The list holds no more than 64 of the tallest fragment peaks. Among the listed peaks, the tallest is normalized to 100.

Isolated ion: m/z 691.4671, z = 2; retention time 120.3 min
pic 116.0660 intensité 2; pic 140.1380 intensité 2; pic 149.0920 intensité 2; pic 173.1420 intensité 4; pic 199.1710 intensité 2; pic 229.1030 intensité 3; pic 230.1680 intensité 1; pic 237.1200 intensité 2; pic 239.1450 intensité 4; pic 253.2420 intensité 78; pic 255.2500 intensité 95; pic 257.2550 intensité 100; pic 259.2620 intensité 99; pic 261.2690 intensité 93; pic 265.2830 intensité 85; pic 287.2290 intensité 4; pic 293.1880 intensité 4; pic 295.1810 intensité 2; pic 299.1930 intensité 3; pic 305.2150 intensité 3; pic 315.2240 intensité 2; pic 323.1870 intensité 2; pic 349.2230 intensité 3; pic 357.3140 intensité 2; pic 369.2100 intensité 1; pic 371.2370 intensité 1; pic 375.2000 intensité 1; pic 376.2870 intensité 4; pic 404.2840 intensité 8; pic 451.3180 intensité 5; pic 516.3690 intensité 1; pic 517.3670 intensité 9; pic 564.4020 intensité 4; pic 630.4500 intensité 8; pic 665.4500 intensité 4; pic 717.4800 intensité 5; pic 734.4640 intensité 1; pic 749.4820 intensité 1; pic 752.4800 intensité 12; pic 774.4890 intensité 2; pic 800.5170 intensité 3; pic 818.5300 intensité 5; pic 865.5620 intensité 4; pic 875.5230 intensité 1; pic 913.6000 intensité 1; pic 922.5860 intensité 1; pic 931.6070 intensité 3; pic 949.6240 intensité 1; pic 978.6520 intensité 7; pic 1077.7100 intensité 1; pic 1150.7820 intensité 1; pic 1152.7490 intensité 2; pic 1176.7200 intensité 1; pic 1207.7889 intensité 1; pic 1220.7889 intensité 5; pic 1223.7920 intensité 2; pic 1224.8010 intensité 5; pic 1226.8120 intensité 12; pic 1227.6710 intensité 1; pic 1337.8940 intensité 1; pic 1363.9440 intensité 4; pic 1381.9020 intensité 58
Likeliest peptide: (tmtpro)-VLLSTLK(tmtpro) (probable, 90%)
Mods: a TMTpro tag on the N-terminus and a TMTpro tag on K7
Monoisotopic mass: 1380.9201 Da
Precursor mass error: -0.4 ppm
Cleavages seen: 6 of 6
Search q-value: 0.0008
Neutral mass: 1380.920 Da
Residues the ladder does not order: none
Peaks accounted for:
pic 116.0660 intensité 2 <unassigned>; pic 140.1380 intensité 2 <unassigned>; pic 149.0920 intensité 2 <unassigned>; pic 173.1420 intensité 4 <unassigned>; pic 199.1710 intensité 2 <unassigned>; pic 229.1030 intensité 3 <unassigned>; pic 230.1680 intensité 1 <unassigned>; pic 237.1200 intensité 2 <unassigned>; pic 239.1450 intensité 4 <unassigned>; pic 253.2420 intensité 78 <unassigned>; pic 255.2500 intensité 95 <unassigned>; pic 257.2550 intensité 100 <unassigned>; pic 259.2620 intensité 99 <unassigned>; pic 261.2690 intensité 93 <unassigned>; pic 265.2830 intensité 85 <unassigned>; pic 287.2290 intensité 4 <unassigned>; pic 293.1880 intensité 4 <unassigned>; pic 295.1810 intensité 2 <unassigned>; pic 299.1930 intensité 3 <unassigned>; pic 305.2150 intensité 3 <cleaved tag>; pic 315.2240 intensité 2 <unassigned>; pic 323.1870 intensité 2 <unassigned>; pic 349.2230 intensité 3 <unassigned>; pic 357.3140 intensité 2 <unassigned>; pic 369.2100 intensité 1 <unassigned>; pic 371.2370 intensité 1 <unassigned>; pic 375.2000 intensité 1 <unassigned>; pic 376.2870 intensité 4 <a1>; pic 404.2840 intensité 8 <b1>; pic 451.3180 intensité 5 <y1>; pic 516.3690 intensité 1 <unassigned>; pic 517.3670 intensité 9 <b2>; pic 564.4020 intensité 4 <y2>; pic 630.4500 intensité 8 <b3>; pic 665.4500 intensité 4 <y3>; pic 717.4800 intensité 5 <b4>; pic 734.4640 intensité 1 <y4-18>; pic 749.4820 intensité 1 <unassigned>; pic 752.4800 intensité 12 <y4>; pic 774.4890 intensité 2 <unassigned>; pic 800.5170 intensité 3 <b5-18>; pic 818.5300 intensité 5 <b5>; pic 865.5620 intensité 4 <y5>; pic 875.5230 intensité 1 <unassigned>; pic 913.6000 intensité 1 <b6-18>; pic 922.5860 intensité 1 <unassigned>; pic 931.6070 intensité 3 <b6>; pic 949.6240 intensité 1 <unassigned>; pic 978.6520 intensité 7 <y6>; pic 1077.7100 intensité 1 <unassigned>; pic 1150.7820 intensité 1 <unassigned>; pic 1152.7490 intensité 2 <unassigned>; pic 1176.7200 intensité 1 <unassigned>; pic 1207.7889 intensité 1 <unassigned>; pic 1220.7889 intensité 5 <unassigned>; pic 1223.7920 intensité 2 <unassigned>; pic 1224.8010 intensité 5 <unassigned>; pic 1226.8120 intensité 12 <unassigned>; pic 1227.6710 intensité 1 <unassigned>; pic 1337.8940 intensité 1 <unassigned>; pic 1363.9440 intensité 4 <unassigned>; pic 1381.9020 intensité 58 <unassigned>

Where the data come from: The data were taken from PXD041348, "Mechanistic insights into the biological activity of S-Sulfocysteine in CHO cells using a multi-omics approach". The sample was prepared from Cricetulus griseus. Conditions of this sample: run type: fraction series; strain: CHO-K1 GS; material: cells; extract: tryptic peptides, high pH reversed-phase fraction; fraction: fraction 4. Protein cleavage by trypsin. Analysis was carried out on timsTOF Pro.